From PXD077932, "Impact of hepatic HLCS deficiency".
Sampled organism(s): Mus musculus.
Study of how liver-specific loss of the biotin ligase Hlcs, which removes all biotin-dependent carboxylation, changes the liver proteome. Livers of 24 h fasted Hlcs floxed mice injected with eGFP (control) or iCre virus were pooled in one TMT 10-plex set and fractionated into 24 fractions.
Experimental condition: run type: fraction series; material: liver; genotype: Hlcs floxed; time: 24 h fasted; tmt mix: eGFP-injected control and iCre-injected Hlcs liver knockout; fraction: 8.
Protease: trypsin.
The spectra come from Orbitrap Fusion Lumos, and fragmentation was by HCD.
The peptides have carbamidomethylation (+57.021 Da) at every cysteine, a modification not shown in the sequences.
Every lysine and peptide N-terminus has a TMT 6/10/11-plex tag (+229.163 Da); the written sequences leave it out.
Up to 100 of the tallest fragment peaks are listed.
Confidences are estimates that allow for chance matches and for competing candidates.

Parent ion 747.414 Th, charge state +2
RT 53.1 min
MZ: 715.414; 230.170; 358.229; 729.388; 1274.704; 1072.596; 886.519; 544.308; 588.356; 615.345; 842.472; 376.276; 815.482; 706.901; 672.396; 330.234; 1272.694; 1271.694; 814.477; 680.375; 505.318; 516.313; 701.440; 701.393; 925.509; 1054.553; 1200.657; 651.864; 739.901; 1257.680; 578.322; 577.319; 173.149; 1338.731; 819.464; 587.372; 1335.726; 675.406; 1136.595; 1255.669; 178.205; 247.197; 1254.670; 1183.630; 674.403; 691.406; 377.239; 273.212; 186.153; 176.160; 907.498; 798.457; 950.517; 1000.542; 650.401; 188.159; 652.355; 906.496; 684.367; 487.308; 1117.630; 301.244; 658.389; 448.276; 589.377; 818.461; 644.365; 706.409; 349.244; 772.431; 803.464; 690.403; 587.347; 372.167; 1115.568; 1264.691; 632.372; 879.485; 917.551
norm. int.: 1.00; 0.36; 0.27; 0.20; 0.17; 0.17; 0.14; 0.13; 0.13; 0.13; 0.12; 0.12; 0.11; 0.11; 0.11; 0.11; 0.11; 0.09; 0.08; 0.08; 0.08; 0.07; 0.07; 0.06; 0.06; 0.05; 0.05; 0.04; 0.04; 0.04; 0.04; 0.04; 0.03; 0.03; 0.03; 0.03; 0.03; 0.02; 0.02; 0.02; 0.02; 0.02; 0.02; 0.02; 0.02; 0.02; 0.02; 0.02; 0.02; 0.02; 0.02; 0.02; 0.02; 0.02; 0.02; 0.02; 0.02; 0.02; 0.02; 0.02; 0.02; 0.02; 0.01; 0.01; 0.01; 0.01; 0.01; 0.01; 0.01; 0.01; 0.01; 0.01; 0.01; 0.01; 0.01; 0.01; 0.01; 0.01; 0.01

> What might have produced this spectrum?
1) QWANLM[+15.9949]EK - confident, 99%

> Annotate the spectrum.
230.170  intact tag
330.234  a1
358.229  b1
372.167  WAN internal
376.276  y1
487.308  y2-H2O
505.318  y2
516.313  a2
544.308  b2
587.347  a3
588.356  y3-CH4SO
615.345  b3
652.355  y3
701.393  a4
701.440  y4-CH4SO
715.414  parent-CH4SO++
729.388  b4
814.477  a5
815.482  y5-CH4SO
842.472  b5
879.485  y5
886.519  y6-CH4SO
925.509  b6-CH4SO
950.517  y6
1054.553  b7-CH4SO
1072.596  y7-CH4SO
1136.595  y7
Looks chimeric with: FAELQSPNK, charge 2, m/z 746.43; its peaks: b2 448.276, b3 577.319, y3 587.372, y4 674.403, b4 690.403, b5 818.461